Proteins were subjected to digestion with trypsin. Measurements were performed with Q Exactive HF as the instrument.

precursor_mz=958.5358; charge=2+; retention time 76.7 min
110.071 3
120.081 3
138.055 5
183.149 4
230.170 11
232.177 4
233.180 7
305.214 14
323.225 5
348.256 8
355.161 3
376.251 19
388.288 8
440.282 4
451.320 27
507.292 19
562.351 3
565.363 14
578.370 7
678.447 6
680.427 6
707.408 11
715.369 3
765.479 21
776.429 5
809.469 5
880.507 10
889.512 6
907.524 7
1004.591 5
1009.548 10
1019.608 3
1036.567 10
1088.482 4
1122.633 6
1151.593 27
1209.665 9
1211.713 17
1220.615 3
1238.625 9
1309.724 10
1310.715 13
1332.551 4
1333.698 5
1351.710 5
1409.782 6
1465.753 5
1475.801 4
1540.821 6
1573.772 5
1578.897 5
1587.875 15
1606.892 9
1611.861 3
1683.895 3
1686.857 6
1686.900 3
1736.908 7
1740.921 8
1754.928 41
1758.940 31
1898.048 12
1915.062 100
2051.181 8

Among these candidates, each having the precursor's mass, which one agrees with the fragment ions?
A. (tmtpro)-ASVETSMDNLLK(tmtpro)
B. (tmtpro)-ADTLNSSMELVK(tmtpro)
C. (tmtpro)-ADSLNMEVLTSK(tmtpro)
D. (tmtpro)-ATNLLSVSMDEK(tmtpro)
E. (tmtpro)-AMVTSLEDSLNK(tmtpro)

E: (tmtpro)-AMVTSLEDSLNK(tmtpro).

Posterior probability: 99%
Peak labels: y1 (451.32); y2 (565.36); y3 (678.45); y4 (765.48); y5 (880.51); y6 (1009.55); y7 (1122.63); y8 (1209.67); y9 (1310.72); y10 (1409.78); y11 (1540.82); b1 (376.25); b2 (507.29); b4 (707.41); b6 (907.52); b7 (1036.57); b8 (1151.59); b9 (1238.63); b10 (1351.71); b11 (1465.75); b5-H2O (776.43); b6-H2O (889.51); b9-H2O (1220.62); b10-H2O (1333.70); a1 (348.26); a3 (578.37); cleaved tag (305.21)